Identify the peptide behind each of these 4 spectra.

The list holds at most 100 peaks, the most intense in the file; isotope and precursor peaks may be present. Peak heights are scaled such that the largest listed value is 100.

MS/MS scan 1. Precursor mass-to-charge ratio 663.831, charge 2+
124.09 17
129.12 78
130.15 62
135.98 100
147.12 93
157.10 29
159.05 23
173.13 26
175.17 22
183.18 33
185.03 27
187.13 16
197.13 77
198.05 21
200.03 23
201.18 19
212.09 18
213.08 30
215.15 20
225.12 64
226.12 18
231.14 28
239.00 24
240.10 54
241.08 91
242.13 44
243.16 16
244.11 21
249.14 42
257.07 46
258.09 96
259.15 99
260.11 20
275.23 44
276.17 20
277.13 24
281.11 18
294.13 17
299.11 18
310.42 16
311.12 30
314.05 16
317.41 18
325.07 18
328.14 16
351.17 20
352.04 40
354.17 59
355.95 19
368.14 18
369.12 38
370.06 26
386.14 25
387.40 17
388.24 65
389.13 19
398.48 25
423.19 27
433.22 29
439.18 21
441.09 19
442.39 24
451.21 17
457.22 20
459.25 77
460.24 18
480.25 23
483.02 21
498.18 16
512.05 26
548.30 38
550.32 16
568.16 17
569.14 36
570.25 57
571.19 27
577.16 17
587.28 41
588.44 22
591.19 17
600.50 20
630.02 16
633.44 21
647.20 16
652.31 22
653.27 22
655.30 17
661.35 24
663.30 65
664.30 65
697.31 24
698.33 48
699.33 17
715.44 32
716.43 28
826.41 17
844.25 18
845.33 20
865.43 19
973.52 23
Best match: [Ammonia-loss]-QLEEEQQALQK
Match probability: 0.99
Annotation: 129.12 -> y1-H2O, 147.12 -> y1, 197.13 -> a2, 225.12 -> b2, 257.07 -> y2-H2O, 275.23 -> y2, 294.13 -> y5²⁺, 354.17 -> b3, 388.24 -> y3, 389.13 -> y3 M+1, 459.25 -> y4, 460.24 -> y4 M+1, 587.28 -> y5, 715.44 -> y6, 826.41 -> y7-H2O, 973.52 -> y8

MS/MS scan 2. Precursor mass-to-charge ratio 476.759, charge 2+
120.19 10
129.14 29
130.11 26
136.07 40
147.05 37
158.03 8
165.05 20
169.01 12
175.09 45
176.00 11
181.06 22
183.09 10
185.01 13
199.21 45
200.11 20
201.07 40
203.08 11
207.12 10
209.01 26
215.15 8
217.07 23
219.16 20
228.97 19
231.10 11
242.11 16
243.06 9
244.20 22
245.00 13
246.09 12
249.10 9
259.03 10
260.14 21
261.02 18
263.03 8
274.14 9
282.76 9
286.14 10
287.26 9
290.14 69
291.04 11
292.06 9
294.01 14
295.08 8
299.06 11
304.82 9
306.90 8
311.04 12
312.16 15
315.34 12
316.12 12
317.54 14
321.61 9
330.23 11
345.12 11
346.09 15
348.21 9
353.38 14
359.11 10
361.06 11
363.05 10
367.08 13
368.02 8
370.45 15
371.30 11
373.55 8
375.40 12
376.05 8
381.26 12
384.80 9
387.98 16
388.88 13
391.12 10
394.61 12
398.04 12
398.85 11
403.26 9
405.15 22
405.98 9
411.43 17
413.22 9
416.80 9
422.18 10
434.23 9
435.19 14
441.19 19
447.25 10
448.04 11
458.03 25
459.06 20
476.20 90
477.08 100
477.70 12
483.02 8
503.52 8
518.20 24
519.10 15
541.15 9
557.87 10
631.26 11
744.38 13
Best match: [Ammonia-loss]-QPLLLDDR
Match probability: 0.99
Annotation: 158.03 -> y1-NH3, 175.09 -> y1, 181.06 -> a2, 209.01 -> b2, 290.14 -> y2, 405.15 -> y3, 435.19 -> b4, 518.20 -> y4, 631.26 -> y5, 744.38 -> y6

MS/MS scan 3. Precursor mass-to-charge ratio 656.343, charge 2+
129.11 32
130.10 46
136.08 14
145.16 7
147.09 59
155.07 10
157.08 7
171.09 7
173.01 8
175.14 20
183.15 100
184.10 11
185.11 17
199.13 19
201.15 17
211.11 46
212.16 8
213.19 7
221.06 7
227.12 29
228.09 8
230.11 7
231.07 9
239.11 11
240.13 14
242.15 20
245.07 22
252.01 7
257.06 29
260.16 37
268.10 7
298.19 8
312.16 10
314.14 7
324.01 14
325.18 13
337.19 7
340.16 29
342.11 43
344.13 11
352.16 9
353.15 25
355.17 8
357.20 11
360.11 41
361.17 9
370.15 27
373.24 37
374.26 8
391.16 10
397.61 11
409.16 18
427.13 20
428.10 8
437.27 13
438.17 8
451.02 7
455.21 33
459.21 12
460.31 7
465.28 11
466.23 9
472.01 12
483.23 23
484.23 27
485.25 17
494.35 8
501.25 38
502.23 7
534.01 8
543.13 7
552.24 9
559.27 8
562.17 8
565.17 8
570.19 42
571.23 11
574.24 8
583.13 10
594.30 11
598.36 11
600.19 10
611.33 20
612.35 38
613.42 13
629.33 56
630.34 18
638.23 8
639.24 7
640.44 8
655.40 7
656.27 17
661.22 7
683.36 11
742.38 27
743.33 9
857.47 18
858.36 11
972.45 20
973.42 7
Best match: [Ammonia-loss]-QVEDDIQQLLK
Match probability: 0.99
Annotation: 129.11 -> y1-H2O, 130.10 -> y1-NH3, 147.09 -> y1, 183.15 -> a2, 211.11 -> b2, 242.15 -> y2-H2O, 260.16 -> y2, 312.16 -> a3, 340.16 -> b3, 373.24 -> y3, 374.26 -> y3 M+1, 427.13 -> a4, 455.21 -> b4, 501.25 -> y4, 502.23 -> y4 M+1, 552.24 -> b5-H2O, 570.19 -> b5, 571.23 -> b5 M+1, 612.35 -> y5-NH3, 613.42 -> y5-NH3 M+1, 629.33 -> y5, 630.34 -> y5 M+1, 683.36 -> b6, 742.38 -> y6, 743.33 -> y6 M+1, 857.47 -> y7, 858.36 -> y7 M+1, 972.45 -> y8, 973.42 -> y8 M+1

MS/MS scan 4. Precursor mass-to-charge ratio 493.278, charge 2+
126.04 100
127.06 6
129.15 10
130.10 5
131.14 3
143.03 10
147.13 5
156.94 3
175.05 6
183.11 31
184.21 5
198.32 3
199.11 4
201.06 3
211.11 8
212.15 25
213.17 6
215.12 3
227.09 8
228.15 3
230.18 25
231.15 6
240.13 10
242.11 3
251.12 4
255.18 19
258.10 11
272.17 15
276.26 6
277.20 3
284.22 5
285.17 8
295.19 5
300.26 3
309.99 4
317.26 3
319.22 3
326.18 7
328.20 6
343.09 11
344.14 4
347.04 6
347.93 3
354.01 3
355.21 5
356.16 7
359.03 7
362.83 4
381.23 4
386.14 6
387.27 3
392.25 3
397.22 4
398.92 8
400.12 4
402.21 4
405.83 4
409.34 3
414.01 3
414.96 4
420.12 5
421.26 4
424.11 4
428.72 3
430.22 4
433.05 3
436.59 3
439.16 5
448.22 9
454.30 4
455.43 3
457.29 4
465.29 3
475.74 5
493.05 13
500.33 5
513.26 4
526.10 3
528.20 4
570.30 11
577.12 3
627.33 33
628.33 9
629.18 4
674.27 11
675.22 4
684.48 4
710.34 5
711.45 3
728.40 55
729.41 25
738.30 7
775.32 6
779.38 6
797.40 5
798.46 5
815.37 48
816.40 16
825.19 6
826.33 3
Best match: K[Acetyl]STGGK[Acetyl]APR
Match probability: 0.85
Also possible: [Acetyl]-KSTGGK[Acetyl]APR, probability 0.15
Annotation (best match): 143.03 -> a1, 175.05 -> y1, 230.18 -> a2, 240.13 -> b2-H2O, 255.18 -> y2-NH3, 258.10 -> b2, 272.17 -> y2, 326.18 -> y3-NH3, 343.09 -> y3, 513.26 -> y4, 570.30 -> y5, 627.33 -> y6, 628.33 -> y6 M+1, 710.34 -> y7-H2O, 728.40 -> y7, 729.41 -> y7 M+1, 797.40 -> y8-H2O, 815.37 -> y8, 816.40 -> y8 M+1

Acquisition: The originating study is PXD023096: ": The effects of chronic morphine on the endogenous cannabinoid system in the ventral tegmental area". Taxonomy: Rattus norvegicus. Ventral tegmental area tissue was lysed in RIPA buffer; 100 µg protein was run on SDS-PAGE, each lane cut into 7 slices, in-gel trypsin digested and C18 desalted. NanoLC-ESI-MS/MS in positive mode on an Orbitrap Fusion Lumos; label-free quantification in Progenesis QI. Run on Orbitrap Fusion Lumos. MS2 resolution: low (0.5 m/z tolerance).